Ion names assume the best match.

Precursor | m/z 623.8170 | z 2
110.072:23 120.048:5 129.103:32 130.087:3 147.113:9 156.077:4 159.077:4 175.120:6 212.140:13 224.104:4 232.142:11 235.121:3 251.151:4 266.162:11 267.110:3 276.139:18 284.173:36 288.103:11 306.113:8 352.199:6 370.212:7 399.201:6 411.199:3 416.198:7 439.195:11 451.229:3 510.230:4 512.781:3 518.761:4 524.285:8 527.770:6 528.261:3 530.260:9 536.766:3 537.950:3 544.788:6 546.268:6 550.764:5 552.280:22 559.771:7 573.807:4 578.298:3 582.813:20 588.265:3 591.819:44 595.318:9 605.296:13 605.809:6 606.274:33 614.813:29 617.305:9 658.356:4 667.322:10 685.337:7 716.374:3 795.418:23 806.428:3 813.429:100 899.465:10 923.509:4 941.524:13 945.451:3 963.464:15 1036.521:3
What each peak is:
ion	m/z
y1 +K	147.11
y2 +H	284.17
y3 +D	399.20
y4 +F	546.27
y5 +A	617.31
y6 +V	716.37
y7 +P	813.43
y8 +K	941.52
y9++ +M(ox)	544.79
b2 +GT	159.08
b3 +M(ox)	306.11
b9	963.46
b10++ +H	550.76
y1-H2O	129.10
y1-NH3	130.09
y2-H2O	266.16
y4-H2O	528.26
y7-H2O	795.42
y8-H2O	923.51
y9-CH4SO++	512.78
b3-H2O	288.10
b4-CH4SO	370.21
b4-H2O	416.20
b9-CH4SO	899.47
b9-H2O	945.45
b10-CH4SO	1036.52
precursor-CH4SO++	591.82
precursor-H2O++	614.81
M(ox)K internal	276.14
PVAFD internal	530.26
PVAFDH internal	667.32
immonium H	110.07
Best match: GTM(ox)KPVAFDHK
Match confidence: high, 99%
Precursor error: +1.5 ppm
Bonds covered: 9 of 10
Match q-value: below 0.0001
Residues whose order the peaks leave open: G1-T2

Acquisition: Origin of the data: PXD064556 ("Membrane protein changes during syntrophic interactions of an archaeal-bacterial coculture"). The study covers Nitratidesulfovibrio vulgaris str. Hildenborough and Methanococcus maripaludis S2. Conditions of this sample: material: whole cells; medium: CCMA medium, anaerobic, 37 °C; time: stationary phase. The proteins underwent trypsin digestion. Setup: Orbitrap Exploris 480, HCD.